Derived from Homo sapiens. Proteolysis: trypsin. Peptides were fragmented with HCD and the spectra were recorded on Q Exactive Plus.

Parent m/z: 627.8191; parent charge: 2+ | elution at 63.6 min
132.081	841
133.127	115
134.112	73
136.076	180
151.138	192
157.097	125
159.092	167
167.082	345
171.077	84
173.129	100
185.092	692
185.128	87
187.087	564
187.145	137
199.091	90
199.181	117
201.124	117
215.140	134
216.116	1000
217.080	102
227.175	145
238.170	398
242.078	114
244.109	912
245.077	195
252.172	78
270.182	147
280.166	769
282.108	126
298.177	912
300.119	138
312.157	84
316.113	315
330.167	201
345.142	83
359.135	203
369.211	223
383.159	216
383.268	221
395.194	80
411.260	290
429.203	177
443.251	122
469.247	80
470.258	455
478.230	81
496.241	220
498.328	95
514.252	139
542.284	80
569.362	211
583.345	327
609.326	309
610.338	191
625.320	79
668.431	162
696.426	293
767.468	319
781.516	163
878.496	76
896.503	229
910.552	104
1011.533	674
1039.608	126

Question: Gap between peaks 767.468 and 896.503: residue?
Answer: The gap comes to 129.035. The residue that fits is glutamate (E), residue mass 129.043.

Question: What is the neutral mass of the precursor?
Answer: 1253.624 Da = 2 × (m/z − 1.00728).

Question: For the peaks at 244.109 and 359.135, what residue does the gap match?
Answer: Measured gap 115.026 versus residue mass 115.027: a match to aspartate (D).

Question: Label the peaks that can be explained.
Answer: 216.12 a2, 244.11 b2, 1011.53 y9, 470.26 y4, 238.17 y2, 583.35 y5, 767.47 y7, 316.11 int(DEA), 696.43 y6, 896.50 y8, 369.21 y3, 359.14 b3, 151.14 y1, 159.09 imm. W, 133.13 y1-H2O, 878.50 y8-H2O, 134.11 y1-NH3

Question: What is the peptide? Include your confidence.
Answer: GWDEALLTMSK[+4.0251], 0.99

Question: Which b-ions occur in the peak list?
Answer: b2 and b3.

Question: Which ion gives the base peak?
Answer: The signal at m/z 216.116 is annotated a2: the first 2 residues (GW), charge 1+, minus CO.

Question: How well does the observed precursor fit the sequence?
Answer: m/z calculated: 627.8205. Resulting error: -2.2 ppm.

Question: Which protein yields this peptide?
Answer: Peptidyl-prolyl cis-trans isomerase FKBP3 (FKBP3, Q00688), residues 174 to 184.